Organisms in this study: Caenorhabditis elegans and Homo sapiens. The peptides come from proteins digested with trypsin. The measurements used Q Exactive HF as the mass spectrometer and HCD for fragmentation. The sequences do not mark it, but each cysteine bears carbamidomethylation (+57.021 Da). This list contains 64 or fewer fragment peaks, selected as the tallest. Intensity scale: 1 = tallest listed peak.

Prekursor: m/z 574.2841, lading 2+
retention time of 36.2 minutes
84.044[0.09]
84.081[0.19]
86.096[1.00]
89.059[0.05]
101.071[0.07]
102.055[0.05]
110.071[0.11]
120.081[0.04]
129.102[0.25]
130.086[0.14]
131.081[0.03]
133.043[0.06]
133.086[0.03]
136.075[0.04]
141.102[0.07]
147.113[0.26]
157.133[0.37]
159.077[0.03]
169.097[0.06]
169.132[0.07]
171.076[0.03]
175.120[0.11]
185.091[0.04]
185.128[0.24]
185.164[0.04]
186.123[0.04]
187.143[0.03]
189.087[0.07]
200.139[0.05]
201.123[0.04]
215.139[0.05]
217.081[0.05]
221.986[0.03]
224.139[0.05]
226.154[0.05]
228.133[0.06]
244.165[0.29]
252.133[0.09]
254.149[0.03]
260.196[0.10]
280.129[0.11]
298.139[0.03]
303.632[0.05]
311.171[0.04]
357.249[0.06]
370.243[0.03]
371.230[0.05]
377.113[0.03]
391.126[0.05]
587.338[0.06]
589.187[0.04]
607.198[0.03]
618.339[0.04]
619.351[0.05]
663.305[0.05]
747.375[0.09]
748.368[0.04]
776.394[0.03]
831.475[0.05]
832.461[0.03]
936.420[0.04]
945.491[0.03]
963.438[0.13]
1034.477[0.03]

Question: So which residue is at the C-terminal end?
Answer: It is lysine (K).

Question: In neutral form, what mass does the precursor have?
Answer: Result 1146.554 Da; calc: (m/z − 1.00728) × 2.

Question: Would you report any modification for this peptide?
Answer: No modification to report.

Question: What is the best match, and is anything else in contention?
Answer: LASECTELPK - very high

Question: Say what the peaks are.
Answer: 84.044 -> imm(E-H2O), 84.081 -> imm(K-NH3), 86.096 -> imm(L/I), 102.055 -> imm(E), 129.102 -> y_1-H2O, 130.086 -> y_1-NH3, 131.081 -> AS-CO internal, 133.043 -> imm(C(cam)), 147.113 -> y_1, 157.133 -> a_2, 159.077 -> AS internal, 185.128 -> b_2, 189.087 -> SE-CO internal, 217.081 -> SE internal, 226.154 -> y_2-H2O, 244.165 -> y_2, 254.149 -> b_3-H2O, 357.249 -> y_3, 377.113 -> SEC internal, 391.126 -> ECT internal, 587.338 -> y_5, 747.375 -> y_6, 963.438 -> y_8, 1034.477 -> y_9